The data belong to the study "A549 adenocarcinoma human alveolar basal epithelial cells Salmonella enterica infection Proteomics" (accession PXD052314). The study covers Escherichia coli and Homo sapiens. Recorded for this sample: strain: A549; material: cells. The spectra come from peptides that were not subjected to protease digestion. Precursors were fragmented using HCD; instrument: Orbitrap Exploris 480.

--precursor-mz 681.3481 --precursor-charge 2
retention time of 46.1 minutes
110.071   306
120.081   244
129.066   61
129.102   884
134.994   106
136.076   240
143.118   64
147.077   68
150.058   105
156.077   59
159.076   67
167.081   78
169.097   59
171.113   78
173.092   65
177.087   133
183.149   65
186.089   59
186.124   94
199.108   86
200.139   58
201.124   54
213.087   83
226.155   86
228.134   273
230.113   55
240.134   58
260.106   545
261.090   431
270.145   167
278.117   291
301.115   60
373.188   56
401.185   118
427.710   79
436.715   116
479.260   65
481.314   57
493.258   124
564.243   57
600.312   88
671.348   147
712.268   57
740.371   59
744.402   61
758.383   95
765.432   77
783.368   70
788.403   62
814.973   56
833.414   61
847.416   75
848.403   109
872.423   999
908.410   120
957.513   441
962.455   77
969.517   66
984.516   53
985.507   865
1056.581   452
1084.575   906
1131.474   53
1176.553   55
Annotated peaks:
  143.118 VA-CO internal
  150.058 y1
  159.076 b2
  171.113 VA internal
  200.139 NI-CO internal
  228.134 NI internal
  230.113 AAS internal
  260.106 y2-H2O
  261.090 y2-NH3
  278.117 y2
  427.710 b9-H2O²⁺
  436.715 b9²⁺
  493.258 b10²⁺
  600.312 b6
  671.348 b7
  740.371 b8-H2O
  758.383 b8
  833.414 y8
  872.423 b9
  957.513 a10
  985.507 b10
  1056.581 a11
  1084.575 b11
Best match: ASDRVAASNIVQM
Estimated probability: 99%
Alternative assignments: nothing close
Modifications: none | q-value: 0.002 | Protein: Proteasome subunit beta type-2 (PSMB2, P49721) | Position in protein: 16-28 | Measured neutral mass: 1360.682 Da | Order not fixed by the main ion series: A1-S2, D3-V5